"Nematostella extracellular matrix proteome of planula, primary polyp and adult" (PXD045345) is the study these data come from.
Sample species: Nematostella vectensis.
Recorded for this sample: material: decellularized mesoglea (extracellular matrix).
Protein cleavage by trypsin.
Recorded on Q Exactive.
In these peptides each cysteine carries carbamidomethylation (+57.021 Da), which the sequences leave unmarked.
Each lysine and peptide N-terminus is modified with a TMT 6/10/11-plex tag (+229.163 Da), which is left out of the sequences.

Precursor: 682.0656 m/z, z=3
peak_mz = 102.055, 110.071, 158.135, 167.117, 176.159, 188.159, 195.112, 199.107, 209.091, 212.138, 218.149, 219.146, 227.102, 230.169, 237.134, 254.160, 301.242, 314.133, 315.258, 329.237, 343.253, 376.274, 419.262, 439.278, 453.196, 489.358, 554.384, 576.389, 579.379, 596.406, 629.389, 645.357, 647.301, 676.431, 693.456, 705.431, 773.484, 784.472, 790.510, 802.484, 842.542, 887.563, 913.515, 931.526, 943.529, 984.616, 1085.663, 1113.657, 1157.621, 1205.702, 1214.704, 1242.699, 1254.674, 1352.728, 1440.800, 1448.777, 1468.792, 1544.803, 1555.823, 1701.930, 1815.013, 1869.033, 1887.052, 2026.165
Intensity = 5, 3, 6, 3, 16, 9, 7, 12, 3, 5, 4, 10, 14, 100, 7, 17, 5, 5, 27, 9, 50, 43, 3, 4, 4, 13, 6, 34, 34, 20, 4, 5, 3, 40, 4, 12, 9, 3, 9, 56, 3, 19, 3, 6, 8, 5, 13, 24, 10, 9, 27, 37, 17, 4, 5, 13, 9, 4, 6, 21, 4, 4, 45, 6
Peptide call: LPRPPPPEEPESLK
Confidence: high
Runners-up: none
Monoisotopic mass: 2043.1770 Da | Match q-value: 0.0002 | From protein: Phosphate carrier protein, mitochondrial (NEMVEDRAFT_v1g194342, A7SWV8) | Protein positions: 332-345 | Protein's organism: Nematostella vectensis | Neutral mass: 2043.175 Da | Stretches of unproven order: P2-R3
Explained peaks:
* 230.169 = whole tag
* 802.484 = y5+
* 343.253 = b1+
* 376.274 = y1+
* 676.431 = b4-NH3+
* 1242.699 = b9+
* 579.379 = b3-NH3+
* 576.389 = y3+
* 1214.704 = a9+
* 315.258 = a1+
* 1113.657 = b8+
* 1701.930 = y13+
* 596.406 = b3+
* 887.563 = b6+
* 254.160 = int(PR)
* 1254.674 = y9+
* 227.102 = int(PE)
* 489.358 = y2+
* 1085.663 = a8+
* 1448.777 = y11+
* 705.431 = y4+
* 199.107 = int(PE-CO)
* 1157.621 = y8+
* 1468.792 = b11+
* 773.484 = b5-NH3+
* 790.510 = b5+
* 195.112 = int(PP)
* 931.526 = y6+
* 1555.823 = b12+
* 984.616 = b7+
* 102.055 = immonium E
* 314.133 = int(PES)
* 1440.800 = a11+
* 453.196 = int(PPEE)
* 693.456 = b4+
* 913.515 = y6-H2O+
* 209.091 = int(PE-H2O)
* 647.301 = int(PPPPEE)
* 784.472 = y5-H2O+
* 167.117 = int(PP-CO)